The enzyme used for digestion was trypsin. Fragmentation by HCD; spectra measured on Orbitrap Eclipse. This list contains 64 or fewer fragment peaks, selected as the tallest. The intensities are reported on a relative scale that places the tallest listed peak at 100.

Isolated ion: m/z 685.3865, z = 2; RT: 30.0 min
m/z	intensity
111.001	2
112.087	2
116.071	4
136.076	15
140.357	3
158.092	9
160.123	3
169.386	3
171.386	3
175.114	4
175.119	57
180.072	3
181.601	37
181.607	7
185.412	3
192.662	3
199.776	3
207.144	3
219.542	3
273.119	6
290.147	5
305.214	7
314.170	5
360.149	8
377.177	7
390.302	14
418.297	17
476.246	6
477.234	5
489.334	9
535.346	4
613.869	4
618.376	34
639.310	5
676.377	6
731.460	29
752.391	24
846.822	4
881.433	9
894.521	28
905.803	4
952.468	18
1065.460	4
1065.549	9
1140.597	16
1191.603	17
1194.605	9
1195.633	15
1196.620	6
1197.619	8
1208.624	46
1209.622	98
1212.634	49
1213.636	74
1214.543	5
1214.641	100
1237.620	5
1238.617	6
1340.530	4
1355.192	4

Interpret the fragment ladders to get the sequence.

Precursor: m/z 685.3865; charge: 2+; neutral mass: 1368.758 Da.

Reading the y ions from the C-terminus, with water plus a proton (19.018) as the start:
y1 175.119: +156.101 = R
y2 290.147: +115.028 = D
y3 377.177: +87.030 = S
y4 476.246: +99.069 = V
y5 639.310: +163.064 = Y
y6 752.391: +113.081 = L/I
y7 881.433: +129.042 = E
y8 952.468: +71.035 = A
From the final y ion to the full peptide (MH+): 417.30 = L/I with the terminal +304.21

b ions, from the N-terminus, starting at a proton (1.007):
b1 418.297: +417.290 = L/I with the terminal +304.21
b2 489.334: +71.037 = A
b3 618.376: +129.042 = E
b4 731.460: +113.084 = L/I
b5 894.521: +163.061 = Y

The matching sequence is (tmtpro)-LAELYVSDR, which has a calculated mass of 1368.757 Da. The mass differences alone cannot distinguish L from I.

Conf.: 99%
Explained peaks: R-NH3 immonium = 112.087 | Y immonium = 136.076 | y1-NH3 = 158.092 | y1 = 175.119 | y2-NH3 = 273.119 | y2 = 290.147 | cleaved tag = 305.214 | internal AEL = 314.170 | y3-NH3 = 360.149 | y3 = 377.177 | a1 = 390.302 | b1 = 418.297 | y4 = 476.246 | internal AELY = 477.234 | b2 = 489.334 | b3 = 618.376 | y5 = 639.310 | parent-H2O++ = 676.377 | b4 = 731.460 | y6 = 752.391 | y7 = 881.433 | b5 = 894.521 | y8 = 952.468